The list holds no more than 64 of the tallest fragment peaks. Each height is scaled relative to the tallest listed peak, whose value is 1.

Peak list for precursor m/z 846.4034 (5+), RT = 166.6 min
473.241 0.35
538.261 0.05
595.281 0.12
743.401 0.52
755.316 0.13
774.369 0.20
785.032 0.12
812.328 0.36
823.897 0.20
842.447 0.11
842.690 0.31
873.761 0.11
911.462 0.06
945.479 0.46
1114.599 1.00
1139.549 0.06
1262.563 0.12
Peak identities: 945.48 y8, 473.24 y8++, 1262.56 y11 +DSD, 774.37 y14++ +TAL, 823.90 y15++ +V, 1139.55 y31+++, 538.26 b5, 595.28 b6 +G, 755.32 b7 +C[+57.0215], 812.33 b8 +G
Peptide call: HATDLGC[+57.0215]GPGN[+0.9840]STEVLLQRYPDAQVTALDSDPDMIDKAR
How sure: long shot, 20%
Competing matches: HATDLGC[+57.0215]GPGNSTEVLLQRYPDAQ[+0.9840]VTALDSDPDMIDKAR - long shot, 10%; HATDLGC[+57.0215]GPGNSTEVLLQ[+0.9840]RYPDAQVTALDSDPDMIDKAR - long shot, 5%; something else - likely, 65%
Precursor neutral mass: 4226.981 Da

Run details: Organism(s): Pseudomonas putida KT2440. Conditions of this sample: strain: PaW85 (KT2440 isogenic); material: whole cells; genotype: rluA deletion; medium: M9 glucose + casamino acids; time: mid-log phase. Proteolytic enzyme: trypsin. Measured on LTQ Orbitrap XL.